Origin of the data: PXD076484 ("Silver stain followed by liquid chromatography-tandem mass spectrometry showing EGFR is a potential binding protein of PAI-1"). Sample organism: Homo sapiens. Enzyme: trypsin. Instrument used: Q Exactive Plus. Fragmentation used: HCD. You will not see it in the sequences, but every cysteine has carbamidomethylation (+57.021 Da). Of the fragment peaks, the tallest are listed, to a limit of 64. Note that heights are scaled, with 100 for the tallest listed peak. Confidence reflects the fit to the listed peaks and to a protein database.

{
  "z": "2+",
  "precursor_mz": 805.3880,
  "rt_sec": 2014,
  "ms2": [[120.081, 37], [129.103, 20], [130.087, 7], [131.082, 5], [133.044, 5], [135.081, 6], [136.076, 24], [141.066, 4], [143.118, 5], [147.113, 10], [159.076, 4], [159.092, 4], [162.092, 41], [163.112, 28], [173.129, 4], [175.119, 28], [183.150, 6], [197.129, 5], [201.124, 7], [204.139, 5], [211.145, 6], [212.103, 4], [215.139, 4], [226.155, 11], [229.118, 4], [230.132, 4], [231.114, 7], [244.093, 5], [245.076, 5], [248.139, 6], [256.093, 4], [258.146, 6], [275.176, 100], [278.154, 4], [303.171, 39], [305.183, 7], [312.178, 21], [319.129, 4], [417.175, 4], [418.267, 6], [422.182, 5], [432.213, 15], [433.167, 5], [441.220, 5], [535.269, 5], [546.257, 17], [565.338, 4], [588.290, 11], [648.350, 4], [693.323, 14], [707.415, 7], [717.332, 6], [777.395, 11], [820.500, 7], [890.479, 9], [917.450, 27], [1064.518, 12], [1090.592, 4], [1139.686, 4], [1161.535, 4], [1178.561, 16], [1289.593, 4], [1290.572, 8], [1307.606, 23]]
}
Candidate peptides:
1. [+26.0157]-LYENFISEFEHR (85%)
Precursor mass error: +2.6 ppm; Share of listed intensity explained: 58%; Cleavages seen: 9 of 11; Source protein: 26S proteasome non-ATPase regulatory subunit 13 (PSMD13, Q9UNM6); Residues: 59-70; Neutral mass: 1608.761 Da; Order taken from the database: L1-Y2, I6-S7
Peak labels: 175.12 y1 +R | 312.18 y2 +H | 441.22 y3 +E | 588.29 y4 +F | 717.33 y5 +E | 917.45 y7 +IS | 1064.52 y8 +F | 1178.56 y9 +N | 1307.61 y10 +E | 303.17 b2 +[+26.0157]-LY | 432.21 b3 +E | 546.26 b4 +N | 693.32 b5 +F | 1161.54 y9-NH3 | 1289.59 y10-H2O | 1290.57 y10-NH3 | 275.18 a2 | 173.13 int IS-CO | 201.12 int IS | 244.09 int EN | 120.08 imm. F | 136.08 imm. Y